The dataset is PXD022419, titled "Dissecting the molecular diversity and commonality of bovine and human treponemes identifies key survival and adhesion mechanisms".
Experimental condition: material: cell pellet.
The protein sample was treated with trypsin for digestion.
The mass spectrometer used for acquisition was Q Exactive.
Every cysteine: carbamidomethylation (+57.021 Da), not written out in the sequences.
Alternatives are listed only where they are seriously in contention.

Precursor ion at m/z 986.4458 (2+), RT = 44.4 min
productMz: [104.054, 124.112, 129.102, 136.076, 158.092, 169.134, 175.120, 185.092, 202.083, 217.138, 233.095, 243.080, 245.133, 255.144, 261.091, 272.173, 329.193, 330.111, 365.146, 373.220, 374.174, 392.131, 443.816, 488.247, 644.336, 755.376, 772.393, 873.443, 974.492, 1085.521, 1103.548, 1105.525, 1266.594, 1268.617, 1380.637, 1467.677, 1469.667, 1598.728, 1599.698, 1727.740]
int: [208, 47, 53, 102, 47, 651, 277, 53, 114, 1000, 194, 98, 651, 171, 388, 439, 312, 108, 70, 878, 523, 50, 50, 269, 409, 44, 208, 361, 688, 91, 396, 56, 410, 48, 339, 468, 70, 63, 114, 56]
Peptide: IMEMSNYETTQGVDTPR
Probability correct: 99%
Modified residues: none | Theoretical neutral mass: 1970.8714 Da | Backbone bonds with an ion: 14 of 16 | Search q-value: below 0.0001 | Measured neutral mass: 1970.877 Da
Labelled peaks: immonium M = 104.054 | immonium Y = 136.076 | y1-NH3 = 158.092 | y1 = 175.120 | int SN = 202.083 | a2 = 217.138 | int ME-CO = 233.095 | int ME-H2O = 243.080 | b2 = 245.133 | y2-NH3 = 255.144 | int ME = 261.091 | y2 = 272.173 | int SNY = 365.146 | y3 = 373.220 | b3 = 374.174 | int MEM = 392.131 | y4 = 488.247 | y6 = 644.336 | y7-NH3 = 755.376 | y7 = 772.393 | y8 = 873.443 | y9 = 974.492 | y10-H2O = 1085.521 | y10 = 1103.548 | y11 = 1266.594 | y12 = 1380.637 | y13 = 1467.677 | y14 = 1598.728 | y15 = 1727.740